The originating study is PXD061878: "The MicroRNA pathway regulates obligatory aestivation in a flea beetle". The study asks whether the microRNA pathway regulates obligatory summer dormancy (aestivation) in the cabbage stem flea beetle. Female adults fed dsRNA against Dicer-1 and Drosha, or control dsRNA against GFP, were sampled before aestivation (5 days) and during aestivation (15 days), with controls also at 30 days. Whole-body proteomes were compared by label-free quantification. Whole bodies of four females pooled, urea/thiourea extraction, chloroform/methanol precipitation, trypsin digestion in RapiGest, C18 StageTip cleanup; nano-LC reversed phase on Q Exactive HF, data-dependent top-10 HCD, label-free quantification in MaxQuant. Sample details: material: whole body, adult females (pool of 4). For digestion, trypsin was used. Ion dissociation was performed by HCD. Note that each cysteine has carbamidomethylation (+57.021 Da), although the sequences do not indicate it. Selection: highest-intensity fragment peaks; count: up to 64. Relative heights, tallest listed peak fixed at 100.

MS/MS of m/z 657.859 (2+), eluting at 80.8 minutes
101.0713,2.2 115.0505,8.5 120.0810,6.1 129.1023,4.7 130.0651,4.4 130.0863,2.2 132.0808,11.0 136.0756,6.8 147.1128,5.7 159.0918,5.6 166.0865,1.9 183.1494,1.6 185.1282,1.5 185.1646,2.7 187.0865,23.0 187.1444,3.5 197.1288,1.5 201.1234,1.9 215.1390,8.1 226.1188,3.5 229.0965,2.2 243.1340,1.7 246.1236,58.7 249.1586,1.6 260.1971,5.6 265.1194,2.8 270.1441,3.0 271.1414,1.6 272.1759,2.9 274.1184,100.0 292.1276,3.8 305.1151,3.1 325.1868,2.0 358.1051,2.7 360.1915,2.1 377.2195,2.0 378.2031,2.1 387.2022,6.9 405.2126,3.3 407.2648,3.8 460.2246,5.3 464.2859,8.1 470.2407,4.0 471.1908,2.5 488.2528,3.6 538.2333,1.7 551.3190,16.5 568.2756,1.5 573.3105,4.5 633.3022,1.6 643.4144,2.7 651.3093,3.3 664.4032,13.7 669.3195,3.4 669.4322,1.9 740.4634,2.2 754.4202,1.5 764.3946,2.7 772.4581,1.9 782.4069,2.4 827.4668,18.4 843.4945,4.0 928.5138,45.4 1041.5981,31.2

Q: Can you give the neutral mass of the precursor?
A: The m/z less the proton mass (1.00728), all multiplied by 2, is 1313.703 Da.

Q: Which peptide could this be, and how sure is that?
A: SWITYISGFLK, probability 99%

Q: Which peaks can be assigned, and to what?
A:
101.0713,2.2[?] 115.0505,8.5[?] 120.0810,6.1[F immonium] 129.1023,4.7[y1-18] 130.0651,4.4[?] 130.0863,2.2[y1-17] 132.0808,11.0[?] 136.0756,6.8[Y immonium] 147.1128,5.7[y1] 159.0918,5.6[W immonium] 166.0865,1.9[?] 183.1494,1.6[?] 185.1282,1.5[?] 185.1646,2.7[?] 187.0865,23.0[?] 187.1444,3.5[int IT-28] 197.1288,1.5[int IT-18] 201.1234,1.9[int IS] 215.1390,8.1[int IT] 226.1188,3.5[?] 229.0965,2.2[?] 243.1340,1.7[?] 246.1236,58.7[a2] 249.1586,1.6[?] 260.1971,5.6[y2] 265.1194,2.8[int TY] 270.1441,3.0[?] 271.1414,1.6[?] 272.1759,2.9[?] 274.1184,100.0[b2] 292.1276,3.8[int SGF] 305.1151,3.1[?] 325.1868,2.0[?] 358.1051,2.7[?] 360.1915,2.1[int ITY-18] 377.2195,2.0[?] 378.2031,2.1[int ITY] 387.2022,6.9[b3] 405.2126,3.3[int ISGF] 407.2648,3.8[y3] 460.2246,5.3[?] 464.2859,8.1[y4] 470.2407,4.0[b4-18] 471.1908,2.5[?] 488.2528,3.6[b4] 538.2333,1.7[?] 551.3190,16.5[y5] 568.2756,1.5[?] 573.3105,4.5[?] 633.3022,1.6[b5-18] 643.4144,2.7[?] 651.3093,3.3[b5] 664.4032,13.7[y6] 669.3195,3.4[?] 669.4322,1.9[?] 740.4634,2.2[?] 754.4202,1.5[?] 764.3946,2.7[b6] 772.4581,1.9[?] 782.4069,2.4[?] 827.4668,18.4[y7] 843.4945,4.0[?] 928.5138,45.4[y8] 1041.5981,31.2[y9]

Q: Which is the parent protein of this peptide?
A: Amine oxidase (PSYICH_LOCUS12640, A0A9P0GFJ3), residues 347 to 357.

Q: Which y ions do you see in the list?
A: y1, y2, y3, y4, y5, y6, y7, y8 and y9.

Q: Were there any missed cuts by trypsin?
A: Missed cleavages: none.

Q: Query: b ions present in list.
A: b2, b3, b4, b5 and b6.